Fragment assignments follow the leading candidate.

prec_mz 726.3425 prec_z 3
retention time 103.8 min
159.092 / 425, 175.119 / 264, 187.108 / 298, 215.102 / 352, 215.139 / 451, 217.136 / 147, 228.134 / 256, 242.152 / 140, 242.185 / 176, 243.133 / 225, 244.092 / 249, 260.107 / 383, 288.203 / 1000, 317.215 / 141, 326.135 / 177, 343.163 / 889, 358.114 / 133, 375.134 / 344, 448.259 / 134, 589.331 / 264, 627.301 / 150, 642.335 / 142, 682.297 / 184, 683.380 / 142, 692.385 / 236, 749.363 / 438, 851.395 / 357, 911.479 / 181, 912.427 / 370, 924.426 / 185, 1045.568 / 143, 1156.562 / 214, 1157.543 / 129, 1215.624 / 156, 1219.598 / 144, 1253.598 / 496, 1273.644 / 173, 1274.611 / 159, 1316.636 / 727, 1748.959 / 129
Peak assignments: 175.12: y1 +R; 288.20: y2 +L; 589.33: y5 +SVD; 749.36: y6 +C(+57.02); 912.43: y7 +Y; 1156.56: y9 +PF; 1253.60: y10 +P; 627.30: y10²⁺; 243.13: b2 +LE; 924.43: b7; 215.14: a2; 159.09: imm. W
Top hit: LEWQEHTPPFYC(+57.02)SVDLR (prob. 99%)
Mods: carbamidomethylation on C12
Elemental formula: C99H141N25O29S
Calculated mass: 2176.0048 Da
Bonds covered: 8 of 16
Protein: Glutamate-cysteine ligase (gshA, Q1LRU8)
Taxon: Cupriavidus metallidurans
Observed mass: 2176.006 Da
Order taken from the database: L1-E2, W3-T7, P9-F10, S13-D15

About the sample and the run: Taxonomy: Cupriavidus metallidurans CH34. Conditions of this sample: medium: Tris-buffered mineral salt medium with sodium gluconate. Enzyme used for proteolysis: trypsin. Instrument used: Orbitrap Exploris 480. Fragmentation used: HCD.